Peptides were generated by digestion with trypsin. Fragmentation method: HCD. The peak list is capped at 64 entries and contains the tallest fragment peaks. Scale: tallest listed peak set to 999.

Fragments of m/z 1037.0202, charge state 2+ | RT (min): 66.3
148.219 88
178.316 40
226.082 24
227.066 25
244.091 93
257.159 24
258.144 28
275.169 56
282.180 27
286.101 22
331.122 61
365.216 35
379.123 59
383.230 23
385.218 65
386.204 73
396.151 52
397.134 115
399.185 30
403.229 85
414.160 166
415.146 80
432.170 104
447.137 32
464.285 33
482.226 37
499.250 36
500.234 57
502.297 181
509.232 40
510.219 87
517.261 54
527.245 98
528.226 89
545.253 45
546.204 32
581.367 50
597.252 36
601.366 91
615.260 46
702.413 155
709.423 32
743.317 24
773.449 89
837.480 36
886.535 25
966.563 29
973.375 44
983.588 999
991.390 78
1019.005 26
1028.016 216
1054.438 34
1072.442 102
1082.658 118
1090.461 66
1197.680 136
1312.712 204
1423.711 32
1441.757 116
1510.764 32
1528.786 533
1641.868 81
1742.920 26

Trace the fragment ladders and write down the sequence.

Precursor m/z = 1037.0202, charge = 2+, neutral mass = 2072.026 Da.

y ions, from the C-terminus, starting at water plus a proton (19.018):
y2 275.169: +256.151 = a gap that could be K + Q
y3 403.229: +128.060 = Q
y4 502.297: +99.068 = V
y5 601.366: +99.069 = V
y6 702.413: +101.047 = T
y7 773.449: +71.036 = A
y8 886.535: +113.086 = L/I
y9 983.588: +97.053 = P
y10 1082.658: +99.070 = V
y11 1197.680: +115.022 = D
y12 1312.712: +115.032 = D
y13 1441.757: +129.045 = E
y14 1528.786: +87.029 = S
y15 1641.868: +113.082 = L/I
y16 1742.920: +101.052 = T
MH+ - last y ion: 330.11 = unidentified residues

The b ladder begins at 1.007 (a proton) and is read from the N-terminus:
b2 244.091: +243.084 = a gap that could be D + Q, or E + N, or G + W
b3 331.122: +87.031 = S
b4 432.170: +101.048 = T
b5 545.253: +113.083 = L/I
b(n) 991.390: +446.137 = unidentified residues
b(n) 1090.461: +99.071 = V

What the steps support is {243.084}STLSEDDVPLATVVQ{256.151}; they leave the rest open. L stands for leucine or isoleucine, which have the same mass.

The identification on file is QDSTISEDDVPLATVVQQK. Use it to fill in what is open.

243.084 = QD (calculated 243.086)
256.151 = QK (calculated 256.154)
The whole peptide comes to 2072.027 Da, against 2072.026 measured.

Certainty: 0.99
Peaks accounted for: 226.082 b2-H2O+, 227.066 b2-NH3+, 244.091 b2+, 257.159 y2-H2O+, 258.144 y2-NH3+, 275.169 y2+, 282.180 internal PLA, 331.122 b3+, 383.230 internal PLAT, 385.218 y3-H2O+, 386.204 y3-NH3+, 403.229 y3+, 414.160 b4-H2O+, 415.146 b4-NH3+, 432.170 b4+, 447.137 internal SEDD, 502.297 y4+, 517.261 a5+, 527.245 b5-H2O+, 528.226 b5-NH3+, 545.253 b5+, 581.367 internal PLATVV, 601.366 y5+, 615.260 b6-NH3+, 702.413 y6+, 743.317 b7-H2O+, 773.449 y7+, 886.535 y8+, 966.563 y9-NH3+, 973.375 b9-H2O+, 983.588 y9+, 991.390 b9+, 1028.016 parent-H2O++, 1072.442 b10-H2O+, 1082.658 y10+, 1090.461 b10+, 1197.680 y11+, 1312.712 y12+, 1441.757 y13+, 1510.764 y14-H2O+, 1528.786 y14+, 1641.868 y15+, 1742.920 y16+